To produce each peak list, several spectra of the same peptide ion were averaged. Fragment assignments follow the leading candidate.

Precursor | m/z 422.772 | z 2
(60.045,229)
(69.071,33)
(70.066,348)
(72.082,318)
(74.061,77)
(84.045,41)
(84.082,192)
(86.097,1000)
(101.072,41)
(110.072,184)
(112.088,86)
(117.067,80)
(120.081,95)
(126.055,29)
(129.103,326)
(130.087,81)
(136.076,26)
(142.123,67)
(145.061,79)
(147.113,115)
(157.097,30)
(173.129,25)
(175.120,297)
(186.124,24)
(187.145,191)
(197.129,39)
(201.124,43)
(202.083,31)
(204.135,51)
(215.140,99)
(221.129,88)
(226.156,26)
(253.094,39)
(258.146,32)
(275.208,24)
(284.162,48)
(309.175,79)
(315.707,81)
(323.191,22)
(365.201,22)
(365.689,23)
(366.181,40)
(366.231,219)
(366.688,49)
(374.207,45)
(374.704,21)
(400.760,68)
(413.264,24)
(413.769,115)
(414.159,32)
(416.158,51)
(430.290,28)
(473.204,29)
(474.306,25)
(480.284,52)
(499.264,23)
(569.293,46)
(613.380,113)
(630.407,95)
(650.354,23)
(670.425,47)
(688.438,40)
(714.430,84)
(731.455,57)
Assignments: {"175.120": "y1", "430.290": "y3", "630.407": "y5", "315.707": "y5^2", "731.455": "y6", "366.231": "y6^2", "215.140": "b2", "670.425": "b6", "413.264": "y3-NH3", "613.380": "y5-NH3", "714.430": "y6-NH3", "197.129": "b2-H2O", "284.162": "b3-H2O", "187.145": "a2", "413.769": "precursor-H2O^2", "173.129": "internal-SL-CO", "201.124": "internal-SL", "60.045": "imm(S)", "72.082": "imm(V)", "74.061": "imm(T)", "86.097": "imm(L/I)", "112.088": "imm(R-NH3)"}
Putative peptide: ITSLVRR (95%)
Matched intensity: 54%
Bonds covered: 4 of 6
Protein's organism: Escherichia coli
Order not fixed by the main ion series: S3-L4, V5-R6

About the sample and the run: The analysed material came from Escherichia coli. Peptides were fragmented with HCD.